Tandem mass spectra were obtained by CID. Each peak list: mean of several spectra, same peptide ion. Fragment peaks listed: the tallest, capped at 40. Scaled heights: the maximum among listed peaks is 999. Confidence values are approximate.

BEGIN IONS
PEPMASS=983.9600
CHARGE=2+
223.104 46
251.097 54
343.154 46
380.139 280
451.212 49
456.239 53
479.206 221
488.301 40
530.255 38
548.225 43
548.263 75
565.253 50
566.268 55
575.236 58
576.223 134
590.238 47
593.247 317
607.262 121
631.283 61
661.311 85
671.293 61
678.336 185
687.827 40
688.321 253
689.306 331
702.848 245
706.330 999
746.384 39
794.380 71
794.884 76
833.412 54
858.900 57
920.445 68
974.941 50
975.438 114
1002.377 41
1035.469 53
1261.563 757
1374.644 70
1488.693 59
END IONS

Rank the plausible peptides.
SYEVNLPEDSSEEEVIK
Confidence in the match: high, 99%
Competing matches: n/a

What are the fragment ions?
488.301 is y4; 746.384 is y6; 833.412 is y7; 920.445 is y8; 1035.469 is y9; 1261.563 is y11; 631.283 is y11^2; 1374.644 is y12; 687.827 is y12^2; 1488.693 is y13; 794.380 is y14^2; 858.900 is y15^2; 251.097 is b2; 380.139 is b3; 479.206 is b4; 593.247 is b5; 706.330 is b6; 575.236 is b5-H2O; 576.223 is b5-NH3; 688.321 is b6-H2O; 689.306 is b6-NH3; 223.104 is a2; 451.212 is a4; 565.253 is a5; 678.336 is a6; 974.941 is precursor-H2O^2; 975.438 is precursor-NH3^2; 343.154 is int EVN; 456.239 is int EVNL; 794.884 is y14^2+i

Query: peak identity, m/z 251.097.
m/z 251.097 is labelled b2, which refers to the first 2 residues (SY), charge 1+.

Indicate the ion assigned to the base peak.
m/z 706.330 corresponds to b6, i.e. the first 6 residues (SYEVNL), charge 1+.

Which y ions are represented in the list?
y4, y6, y7, y8, y9, y11, y12, y13, y14 and y15.